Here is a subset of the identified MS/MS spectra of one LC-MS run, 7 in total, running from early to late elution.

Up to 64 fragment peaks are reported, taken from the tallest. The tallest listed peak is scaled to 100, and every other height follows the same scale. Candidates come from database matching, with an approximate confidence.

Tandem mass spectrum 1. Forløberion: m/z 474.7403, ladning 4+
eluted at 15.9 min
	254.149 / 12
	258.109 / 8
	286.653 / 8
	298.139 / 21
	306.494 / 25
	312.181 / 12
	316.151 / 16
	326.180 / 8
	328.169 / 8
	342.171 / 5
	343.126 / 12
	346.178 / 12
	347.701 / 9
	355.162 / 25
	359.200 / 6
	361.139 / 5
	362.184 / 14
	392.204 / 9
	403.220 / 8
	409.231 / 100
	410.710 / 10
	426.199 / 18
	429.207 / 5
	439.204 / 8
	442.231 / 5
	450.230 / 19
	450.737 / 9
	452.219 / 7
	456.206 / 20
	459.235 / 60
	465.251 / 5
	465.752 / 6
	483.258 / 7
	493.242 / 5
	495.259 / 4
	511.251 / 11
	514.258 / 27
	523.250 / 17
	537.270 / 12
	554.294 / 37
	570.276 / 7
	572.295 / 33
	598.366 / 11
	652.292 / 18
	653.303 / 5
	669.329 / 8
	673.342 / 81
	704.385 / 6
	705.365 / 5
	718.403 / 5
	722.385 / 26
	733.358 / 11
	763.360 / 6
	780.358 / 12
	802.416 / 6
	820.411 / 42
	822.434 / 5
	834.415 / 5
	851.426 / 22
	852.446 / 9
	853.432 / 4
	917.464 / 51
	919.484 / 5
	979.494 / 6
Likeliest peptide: AKPEAGPAEQPFTYPHR
ID confidence: 99%
Chemical formula: C86H126N24O25
Calculated mass: 1894.9326 Da
Taxon: Myxococcus xanthus
Measured neutral mass: 1894.932 Da
Fragment matches: [(258.109, "internal-EQ"), (286.653, "y(4)(2+)"), (298.139, "internal-PEA"), (306.494, "y(7)(3+)"), (312.181, "y(2)"), (326.180, "b(7)(2+)"), (328.169, "y(5)-H2O(2+)"), (346.178, "internal-PFT"), (355.162, "internal-EQP"), (392.204, "y(3)-NH3"), (409.231, "y(3)"), (410.710, "y(6)(2+)"), (426.199, "internal-PAEQ"), (450.230, "y(7)-H2O(2+)"), (459.235, "y(7)(2+)"), (514.258, "y(8)-H2O(2+)"), (523.250, "internal-PAEQP"), (537.270, "b(6)-NH3"), (554.294, "b(6)"), (572.295, "y(4)"), (673.342, "y(5)"), (705.365, "b(8)-NH3"), (722.385, "b(8)"), (820.411, "y(6)"), (851.426, "b(9)"), (917.464, "y(7)"), (979.494, "b(10)")]

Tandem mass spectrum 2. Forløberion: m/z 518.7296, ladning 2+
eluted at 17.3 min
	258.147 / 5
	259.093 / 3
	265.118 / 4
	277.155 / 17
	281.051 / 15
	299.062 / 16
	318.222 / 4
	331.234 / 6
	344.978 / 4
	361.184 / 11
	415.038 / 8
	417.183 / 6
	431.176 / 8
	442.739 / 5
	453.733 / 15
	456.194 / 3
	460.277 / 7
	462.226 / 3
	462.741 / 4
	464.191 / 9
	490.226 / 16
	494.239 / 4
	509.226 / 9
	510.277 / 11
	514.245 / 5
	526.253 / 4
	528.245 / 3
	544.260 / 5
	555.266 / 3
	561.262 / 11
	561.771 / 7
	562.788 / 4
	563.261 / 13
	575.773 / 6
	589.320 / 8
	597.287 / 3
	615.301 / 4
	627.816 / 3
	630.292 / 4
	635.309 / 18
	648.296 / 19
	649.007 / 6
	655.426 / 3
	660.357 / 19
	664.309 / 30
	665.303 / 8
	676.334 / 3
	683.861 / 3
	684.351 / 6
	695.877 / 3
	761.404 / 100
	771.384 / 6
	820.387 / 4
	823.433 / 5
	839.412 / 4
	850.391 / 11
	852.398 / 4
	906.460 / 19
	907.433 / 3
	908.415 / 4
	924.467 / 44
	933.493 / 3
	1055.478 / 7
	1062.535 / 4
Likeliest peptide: DAWTVC(+57.02)ER
ID confidence: 90%
Chemical formula: C43H65N13O15S
Calculated mass: 1035.4444 Da
Taxon: Myxococcus xanthus
Measured neutral mass: 1035.445 Da
Fragment matches: [(417.183, "y(6)-NH3(2+)"), (456.194, "b(4)-H2O"), (464.191, "y(3)"), (555.266, "b(5)-H2O"), (563.261, "y(4)"), (664.309, "y(5)"), (850.391, "y(6)")]
Likely co-fragmented peptide: IYTAEELAK (2+, m/z 519.28): b(2) 277.155, y(3) 331.234, y(4) 460.277, y(5) 589.320, y(6) 660.357, y(7) 761.404, y(8) 924.467

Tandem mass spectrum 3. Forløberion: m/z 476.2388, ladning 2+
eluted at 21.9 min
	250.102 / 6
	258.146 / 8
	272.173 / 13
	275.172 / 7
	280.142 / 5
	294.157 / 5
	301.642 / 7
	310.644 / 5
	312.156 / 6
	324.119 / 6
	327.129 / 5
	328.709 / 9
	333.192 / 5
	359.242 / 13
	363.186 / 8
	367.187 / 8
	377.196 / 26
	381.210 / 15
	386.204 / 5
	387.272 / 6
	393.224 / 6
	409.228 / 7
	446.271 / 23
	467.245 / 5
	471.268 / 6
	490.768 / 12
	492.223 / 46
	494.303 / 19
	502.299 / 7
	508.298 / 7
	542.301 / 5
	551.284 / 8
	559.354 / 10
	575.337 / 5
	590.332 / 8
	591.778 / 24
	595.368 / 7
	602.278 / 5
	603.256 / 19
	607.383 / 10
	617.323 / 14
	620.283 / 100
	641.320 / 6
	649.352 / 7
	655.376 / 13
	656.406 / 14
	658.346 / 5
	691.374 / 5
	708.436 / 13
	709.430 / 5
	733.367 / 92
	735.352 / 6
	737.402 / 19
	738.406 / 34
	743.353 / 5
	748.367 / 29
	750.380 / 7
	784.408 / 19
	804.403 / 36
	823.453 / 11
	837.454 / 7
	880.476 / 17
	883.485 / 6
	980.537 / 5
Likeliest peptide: FAIQDAMR
ID confidence: 99%
Chemical formula: C41H66N12O12S
Calculated mass: 950.4644 Da
Taxon: Myxococcus xanthus
Measured neutral mass: 950.463 Da
Fragment matches: [(301.642, "y(5)-H2O(2+)"), (310.644, "y(5)(2+)"), (367.187, "y(6)(2+)"), (377.196, "y(3)"), (492.223, "y(4)"), (602.278, "y(5)-H2O"), (603.256, "y(5)-NH3"), (620.283, "y(5)"), (733.367, "y(6)"), (804.403, "y(7)")]
Likely co-fragmented peptide: AMMDDVLR (2+, m/z 475.73): y(3) 387.272, y(4) 502.299, y(5) 617.323, y(6) 748.367

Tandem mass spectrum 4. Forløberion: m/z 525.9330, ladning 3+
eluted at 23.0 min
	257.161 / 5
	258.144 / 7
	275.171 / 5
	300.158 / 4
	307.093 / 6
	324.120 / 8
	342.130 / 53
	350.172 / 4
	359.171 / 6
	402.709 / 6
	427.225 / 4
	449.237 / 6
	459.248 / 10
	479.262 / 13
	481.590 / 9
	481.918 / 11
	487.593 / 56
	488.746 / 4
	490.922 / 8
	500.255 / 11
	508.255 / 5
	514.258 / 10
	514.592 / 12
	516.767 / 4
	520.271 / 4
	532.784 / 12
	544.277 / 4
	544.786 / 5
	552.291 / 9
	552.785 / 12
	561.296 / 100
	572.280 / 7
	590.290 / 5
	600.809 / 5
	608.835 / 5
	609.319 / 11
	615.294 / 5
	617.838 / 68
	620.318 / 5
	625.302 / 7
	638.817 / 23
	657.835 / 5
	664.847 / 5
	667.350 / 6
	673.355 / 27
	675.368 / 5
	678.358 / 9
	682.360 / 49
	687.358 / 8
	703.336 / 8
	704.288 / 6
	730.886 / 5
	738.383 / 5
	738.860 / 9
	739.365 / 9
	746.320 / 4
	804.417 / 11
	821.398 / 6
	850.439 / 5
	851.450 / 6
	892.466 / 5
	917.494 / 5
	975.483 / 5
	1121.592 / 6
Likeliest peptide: VAEPFEALRDASDR
ID confidence: 90%
Chemical formula: C67H106N20O24
Calculated mass: 1574.7689 Da
Taxon: Myxococcus xanthus
Measured neutral mass: 1574.777 Da
Fragment matches: [(300.158, "b(3)"), (359.171, "y(3)-H2O"), (516.767, "y(9)(2+)"), (544.277, "b(5)"), (590.290, "y(10)(2+)"), (638.817, "y(11)(2+)"), (703.336, "y(12)(2+)"), (738.860, "y(13)(2+)"), (739.365, "y(13)(2+) 13C")]

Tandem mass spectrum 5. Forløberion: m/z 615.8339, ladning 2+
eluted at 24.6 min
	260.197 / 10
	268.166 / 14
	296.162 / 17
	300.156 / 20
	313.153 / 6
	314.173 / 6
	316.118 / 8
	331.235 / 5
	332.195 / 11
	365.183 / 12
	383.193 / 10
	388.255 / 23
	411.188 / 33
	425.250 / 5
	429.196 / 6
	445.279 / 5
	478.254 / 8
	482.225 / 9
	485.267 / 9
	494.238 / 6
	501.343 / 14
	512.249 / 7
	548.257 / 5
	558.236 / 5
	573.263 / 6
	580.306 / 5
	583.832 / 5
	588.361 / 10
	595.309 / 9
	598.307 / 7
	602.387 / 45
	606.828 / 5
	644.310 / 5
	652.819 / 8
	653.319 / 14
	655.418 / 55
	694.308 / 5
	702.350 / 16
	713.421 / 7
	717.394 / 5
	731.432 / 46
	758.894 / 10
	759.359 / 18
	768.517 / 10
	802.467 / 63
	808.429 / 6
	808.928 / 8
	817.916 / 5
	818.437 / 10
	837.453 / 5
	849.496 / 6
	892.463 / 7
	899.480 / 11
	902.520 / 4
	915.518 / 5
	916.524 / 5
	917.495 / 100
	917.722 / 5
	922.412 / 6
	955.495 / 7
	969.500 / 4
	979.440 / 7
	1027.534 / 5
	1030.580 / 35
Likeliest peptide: EALDAETLGALK
ID confidence: 99%
Chemical formula: C53H91N13O20
Calculated mass: 1229.6503 Da
Taxon: Myxococcus xanthus
Measured neutral mass: 1229.653 Da
Fragment matches: [(260.197, "y(2)"), (296.162, "b(3)-H2O"), (300.156, "internal-ALD"), (314.173, "b(3)"), (331.235, "y(3)"), (388.255, "y(4)"), (411.188, "b(4)-H2O"), (429.196, "b(4)"), (482.225, "b(5)-H2O"), (501.343, "y(5)"), (602.387, "y(6)"), (606.828, "parent-H2O(2+)"), (713.421, "y(7)-H2O"), (731.432, "y(7)"), (802.467, "y(8)"), (899.480, "y(9)-H2O"), (917.495, "y(9)"), (1030.580, "y(10)")]

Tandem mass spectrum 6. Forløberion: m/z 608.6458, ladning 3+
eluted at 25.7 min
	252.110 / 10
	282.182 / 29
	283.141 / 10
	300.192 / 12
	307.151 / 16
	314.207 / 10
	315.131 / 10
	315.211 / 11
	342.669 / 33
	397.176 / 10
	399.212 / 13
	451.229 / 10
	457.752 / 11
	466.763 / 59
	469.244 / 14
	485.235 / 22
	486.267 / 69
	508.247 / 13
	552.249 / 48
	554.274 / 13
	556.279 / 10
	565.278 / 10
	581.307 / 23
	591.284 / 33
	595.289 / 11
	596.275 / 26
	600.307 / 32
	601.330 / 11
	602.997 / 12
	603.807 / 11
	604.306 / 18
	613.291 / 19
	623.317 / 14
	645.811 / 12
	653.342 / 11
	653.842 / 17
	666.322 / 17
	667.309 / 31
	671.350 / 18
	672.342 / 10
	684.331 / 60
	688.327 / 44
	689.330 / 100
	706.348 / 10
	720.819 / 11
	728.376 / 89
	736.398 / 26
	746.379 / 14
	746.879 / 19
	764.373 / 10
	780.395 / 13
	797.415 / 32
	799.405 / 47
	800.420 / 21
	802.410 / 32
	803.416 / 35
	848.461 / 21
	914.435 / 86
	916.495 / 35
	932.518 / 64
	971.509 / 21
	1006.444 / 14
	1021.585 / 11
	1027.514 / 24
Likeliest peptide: QADVAQALIDAGANPNAGK
ID confidence: 99%
Chemical formula: C76H126N24O28
Calculated mass: 1822.9173 Da
Taxon: Myxococcus xanthus
Measured neutral mass: 1822.916 Da
Fragment matches: [(283.141, "internal-ANP"), (315.131, "b(3)"), (397.176, "b(4)-NH3"), (469.244, "y(5)-NH3"), (485.235, "b(5)"), (486.267, "y(5)"), (595.289, "b(6)-H2O"), (596.275, "b(6)-NH3"), (600.307, "y(6)"), (613.291, "b(6)"), (666.322, "b(7)-H2O"), (667.309, "b(7)-NH3"), (671.350, "y(7)"), (684.331, "b(7)"), (728.376, "y(8)"), (746.879, "y(16)-NH3(2+)"), (780.395, "b(8)-NH3"), (797.415, "b(8)"), (799.405, "y(9)"), (914.435, "y(10)"), (1027.514, "y(11)")]

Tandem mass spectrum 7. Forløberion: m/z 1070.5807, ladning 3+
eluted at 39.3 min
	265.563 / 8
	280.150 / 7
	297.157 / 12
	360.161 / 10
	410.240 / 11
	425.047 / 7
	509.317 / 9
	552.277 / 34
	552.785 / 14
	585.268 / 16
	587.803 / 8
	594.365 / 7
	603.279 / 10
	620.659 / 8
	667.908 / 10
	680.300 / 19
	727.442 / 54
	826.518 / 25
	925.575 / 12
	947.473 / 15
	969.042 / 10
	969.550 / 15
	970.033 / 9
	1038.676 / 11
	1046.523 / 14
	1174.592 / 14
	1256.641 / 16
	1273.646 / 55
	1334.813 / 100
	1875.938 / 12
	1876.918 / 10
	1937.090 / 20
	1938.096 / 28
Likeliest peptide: QADHDIPVAVGAVPFDGSVPAQLVVPLTLQR
ID confidence: 90%
Chemical formula: C145H233N39O43
Calculated mass: 3208.7244 Da
Taxon: Myxococcus xanthus
Measured neutral mass: 3208.720 Da
Fragment matches: [(297.157, "internal-PAQ"), (410.240, "internal-PAQL"), (552.277, "b(11)(2+)"), (587.803, "b(12)(2+)"), (603.279, "internal-PFDGSV"), (667.908, "y(12)(2+)"), (680.300, "b(6)"), (727.442, "y(6)"), (826.518, "y(7)"), (925.575, "y(8)"), (947.473, "b(9)"), (969.042, "y(18)(2+)"), (969.550, "y(18)(2+) 13C"), (1038.676, "y(9)"), (1046.523, "b(10)"), (1174.592, "b(12)"), (1256.641, "b(13)-NH3"), (1273.646, "b(13)"), (1334.813, "y(12)"), (1875.938, "b(19)"), (1937.090, "y(18)"), (1938.096, "y(18) 13C")]

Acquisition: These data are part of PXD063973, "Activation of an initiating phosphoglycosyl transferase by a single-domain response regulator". The sample derives from Myxococcus xanthus DK 1622. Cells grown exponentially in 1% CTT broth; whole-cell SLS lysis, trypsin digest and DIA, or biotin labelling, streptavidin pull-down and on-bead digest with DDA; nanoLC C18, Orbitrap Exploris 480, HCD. The sample: strain: DK1622 background; material: cells. Digestion: trypsin. Instrument: Orbitrap Exploris 480; fragmentation: HCD.